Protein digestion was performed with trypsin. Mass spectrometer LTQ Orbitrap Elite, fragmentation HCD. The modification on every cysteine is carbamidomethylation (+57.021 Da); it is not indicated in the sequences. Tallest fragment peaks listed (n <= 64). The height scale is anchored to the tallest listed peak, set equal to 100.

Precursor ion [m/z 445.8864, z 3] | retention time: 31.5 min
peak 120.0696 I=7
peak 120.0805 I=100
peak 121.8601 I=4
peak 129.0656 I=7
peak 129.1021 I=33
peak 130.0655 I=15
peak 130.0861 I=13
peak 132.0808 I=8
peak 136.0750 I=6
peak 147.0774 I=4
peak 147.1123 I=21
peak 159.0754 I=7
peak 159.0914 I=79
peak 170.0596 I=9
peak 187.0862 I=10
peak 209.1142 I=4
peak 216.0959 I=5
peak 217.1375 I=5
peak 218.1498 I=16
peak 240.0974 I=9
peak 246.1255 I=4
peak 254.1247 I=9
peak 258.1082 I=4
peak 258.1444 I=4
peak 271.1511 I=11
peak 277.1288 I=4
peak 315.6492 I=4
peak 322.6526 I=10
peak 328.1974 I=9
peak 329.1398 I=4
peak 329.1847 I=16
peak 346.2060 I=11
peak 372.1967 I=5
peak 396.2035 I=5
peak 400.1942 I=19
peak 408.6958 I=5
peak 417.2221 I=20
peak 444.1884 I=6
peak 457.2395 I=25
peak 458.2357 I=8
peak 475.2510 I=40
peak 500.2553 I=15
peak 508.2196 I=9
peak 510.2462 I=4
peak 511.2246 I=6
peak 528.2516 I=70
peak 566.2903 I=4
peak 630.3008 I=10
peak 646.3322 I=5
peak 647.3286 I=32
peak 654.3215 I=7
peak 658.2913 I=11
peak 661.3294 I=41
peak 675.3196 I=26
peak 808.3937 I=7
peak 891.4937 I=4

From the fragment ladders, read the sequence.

The precursor is at m/z 445.8864, its charge is 3+, and its neutral mass is 1334.637 Da.

y ladder as read from the C-terminus, with water plus a proton (19.018) as the base:
y1 147.1123: +128.0945 = K
y2 218.1498: +71.0375 = A
y3 346.2060: +128.0562 = Q
y4 475.2510: +129.0450 = E
y5 661.3294: +186.0784 = W
y6 808.3937: +147.0643 = F
Whole peptide (MH+) minus the last y ion: 527.25 = residues not identified by this step

We read the b series from the N-terminus, starting from a proton (1.007):
b2 271.1511: +270.1438 = a gap that may be N + R (this step gives no order)
b3 400.1942: +129.0431 = E
b4 528.2516: +128.0574 = Q
b5 675.3196: +147.0680 = F

These singly charged ions give only part of the sequence: <gap 270.1438>EQFWEQAK.

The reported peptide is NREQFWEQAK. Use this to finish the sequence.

The gap of 270.1438 is NR, calculated 270.144.
Calculated mass 1334.637 Da; observed 1334.637 Da.

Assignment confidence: 99%
Fragment assignments: {"y1": 147.1123, "y2": 218.1498, "y3": 346.2060, "y4": 475.2510, "y5": 661.3294, "y6": 808.3937, "b2": 271.1511, "b3": 400.1942, "b4": 528.2516, "b5": 675.3196, "y1-H2O": 129.1021, "y1-NH3": 130.0861, "y3-H2O": 328.1974, "y3-NH3": 329.1847, "y4-H2O": 457.2395, "y5-NH3^2": 322.6526, "b2-NH3": 254.1247, "b4-H2O": 510.2462, "b4-NH3": 511.2246, "b5-NH3": 658.2913, "a3": 372.1967, "a4": 500.2553, "a5": 647.3286, "internal-EQ-H2O": 240.0974, "internal-EQ": 258.1082, "internal-WEQ": 444.1884, "Imm-F": 120.0805, "Imm-W": 159.0914}